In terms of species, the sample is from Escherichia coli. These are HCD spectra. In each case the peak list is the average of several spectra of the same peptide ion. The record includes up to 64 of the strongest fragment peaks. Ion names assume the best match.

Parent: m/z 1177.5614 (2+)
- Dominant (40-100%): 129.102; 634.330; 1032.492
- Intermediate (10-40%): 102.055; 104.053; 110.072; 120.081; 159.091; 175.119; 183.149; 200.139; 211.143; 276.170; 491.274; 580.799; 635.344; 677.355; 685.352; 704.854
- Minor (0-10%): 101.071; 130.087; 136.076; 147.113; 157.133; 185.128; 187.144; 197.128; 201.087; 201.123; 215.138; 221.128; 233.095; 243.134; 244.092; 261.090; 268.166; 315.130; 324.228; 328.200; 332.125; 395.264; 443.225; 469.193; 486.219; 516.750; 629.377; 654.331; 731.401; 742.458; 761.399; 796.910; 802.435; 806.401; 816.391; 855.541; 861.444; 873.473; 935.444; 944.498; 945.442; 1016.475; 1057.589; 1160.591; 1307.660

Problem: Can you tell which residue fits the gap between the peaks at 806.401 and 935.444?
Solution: The difference is 129.043, which corresponds to glutamate (E), residue mass 129.043.

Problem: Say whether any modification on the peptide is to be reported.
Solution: Yes, record oxidation on M5.

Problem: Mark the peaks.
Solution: 1032.492: y8; 104.053: immonium M; 175.119: y1; 120.081: immonium F; 102.055: immonium E; 159.091: immonium W; 580.799: y9++; 491.274: y4; 704.854: y11++; 677.355: y5; 1160.591: y9; 244.092: b2; 761.399: y12++; 796.910: y13++; 101.071: a1; 806.401: y6; 1307.660: y10; 861.444: y14++; 486.219: b4; 654.331: y10++; 935.444: y7; 469.193: b4-NH3

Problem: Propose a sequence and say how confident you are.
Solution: QDLEM(+15.99)EALTFKPEEWGMKR (firm, 99%)

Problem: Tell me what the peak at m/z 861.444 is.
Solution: The annotation at m/z 861.444 is y14++, which stands for the last 14 residues (EALTFKPEEWGMKR), charge 2+.

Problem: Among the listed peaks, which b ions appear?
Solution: b2 and b4.